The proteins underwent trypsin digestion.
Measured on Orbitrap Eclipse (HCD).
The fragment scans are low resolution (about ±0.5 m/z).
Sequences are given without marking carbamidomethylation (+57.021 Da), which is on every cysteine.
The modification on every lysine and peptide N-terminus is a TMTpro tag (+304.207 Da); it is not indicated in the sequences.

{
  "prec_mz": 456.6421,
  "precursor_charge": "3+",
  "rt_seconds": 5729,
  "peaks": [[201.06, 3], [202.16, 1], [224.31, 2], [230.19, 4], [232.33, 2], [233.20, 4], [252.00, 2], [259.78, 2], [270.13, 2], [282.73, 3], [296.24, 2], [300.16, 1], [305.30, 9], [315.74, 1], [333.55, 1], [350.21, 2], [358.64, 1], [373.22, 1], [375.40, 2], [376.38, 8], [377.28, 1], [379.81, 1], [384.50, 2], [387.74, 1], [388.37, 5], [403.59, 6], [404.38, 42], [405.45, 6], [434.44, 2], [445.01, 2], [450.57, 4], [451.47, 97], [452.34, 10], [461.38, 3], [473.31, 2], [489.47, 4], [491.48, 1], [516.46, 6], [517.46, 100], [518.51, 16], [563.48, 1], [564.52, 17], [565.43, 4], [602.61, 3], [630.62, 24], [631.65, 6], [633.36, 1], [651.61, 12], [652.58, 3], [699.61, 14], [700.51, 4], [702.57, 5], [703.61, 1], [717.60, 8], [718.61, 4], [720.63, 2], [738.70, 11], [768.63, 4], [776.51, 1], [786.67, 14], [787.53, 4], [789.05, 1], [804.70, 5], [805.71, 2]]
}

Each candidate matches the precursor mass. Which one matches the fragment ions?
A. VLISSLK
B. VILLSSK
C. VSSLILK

Which one? A, VLISSLK.

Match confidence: near certain
Fragment ions:
a1	376.38
b1	404.38
b1 iso1	405.45
y1	451.47
y1 iso1	452.34
a2	489.47
b2	517.46
b2 iso1	518.51
y2	564.52
y2 iso1	565.43
a3	602.61
b3	630.62
b3 iso1	631.65
y3	651.61
y3 iso1	652.58
b4-H2O	699.61
b4-H2O iso1	700.51
b4	717.60
b4 iso1	718.61
y4-H2O	720.63
y4	738.70
b5-H2O	786.67
b5-H2O iso1	787.53
b5	804.70
b5 iso1	805.71